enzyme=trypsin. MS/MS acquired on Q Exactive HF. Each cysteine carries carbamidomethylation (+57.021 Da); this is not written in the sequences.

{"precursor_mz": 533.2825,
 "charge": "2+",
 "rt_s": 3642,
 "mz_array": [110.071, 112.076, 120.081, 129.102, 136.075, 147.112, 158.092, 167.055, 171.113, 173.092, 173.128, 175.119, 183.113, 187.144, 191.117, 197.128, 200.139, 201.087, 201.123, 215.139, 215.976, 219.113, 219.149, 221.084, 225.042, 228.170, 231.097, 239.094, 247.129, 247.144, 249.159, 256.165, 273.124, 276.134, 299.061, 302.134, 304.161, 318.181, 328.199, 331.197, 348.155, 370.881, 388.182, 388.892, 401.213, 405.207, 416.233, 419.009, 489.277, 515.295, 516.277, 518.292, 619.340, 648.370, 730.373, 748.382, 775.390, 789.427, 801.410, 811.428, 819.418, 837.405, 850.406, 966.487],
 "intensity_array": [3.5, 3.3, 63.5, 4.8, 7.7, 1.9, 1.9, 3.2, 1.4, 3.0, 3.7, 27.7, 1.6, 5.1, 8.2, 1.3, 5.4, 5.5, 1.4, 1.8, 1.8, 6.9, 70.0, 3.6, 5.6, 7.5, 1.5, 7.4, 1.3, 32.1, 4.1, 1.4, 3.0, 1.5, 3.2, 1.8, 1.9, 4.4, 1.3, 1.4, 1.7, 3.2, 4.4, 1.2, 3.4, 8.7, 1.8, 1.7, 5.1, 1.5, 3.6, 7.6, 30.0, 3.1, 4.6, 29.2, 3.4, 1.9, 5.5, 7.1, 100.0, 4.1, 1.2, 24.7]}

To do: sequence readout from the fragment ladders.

The precursor at m/z 533.2825 with charge 2+ has a neutral mass of 1064.550 Da.

With water plus a proton (19.018) as the starting point, the y ladder from the C-terminus reads:
y1 175.119: +156.101 = R
y2 304.161: +129.042 = E
y3 405.207: +101.046 = T
y4 518.292: +113.085 = L/I
y5 619.340: +101.048 = T
y6 748.382: +129.042 = E
y7 819.418: +71.036 = A
y8 966.487: +147.069 = F
The gap from the last y ion to the whole peptide (MH+) is 99.07, which corresponds to V

b ions read from the N-terminal end; the starting point is a proton (1.007):
b2 247.144: +246.137 = a gap that may be F + V (this step gives no order)
b3 318.181: +71.037 = A

The matched peptide reads VFAETLTER and has a calculated mass of 1064.550 Da. The masses do not tell L from I, so that choice is not read from the ladders.

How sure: 99%
Fragment assignments:
- y1, 175.119
- y2, 304.161
- y3, 405.207
- y4, 518.292
- y5, 619.340
- y6, 748.382
- y7, 819.418
- y8, 966.487
- b2, 247.144
- b3, 318.181
- y1-17, 158.092
- y3-17, 388.182
- y6-18, 730.373
- y7-18, 801.410
- a2, 219.149
- internal-AE-28, 173.092
- internal-TL-28, 187.144
- internal-FA-28, 191.117
- internal-TL-18, 197.128
- internal-AE, 201.087
- internal-TL, 215.139
- internal-FA, 219.113
- internal-ET, 231.097
- internal-AET, 302.134
- internal-FAE, 348.155
- Imm-F, 120.081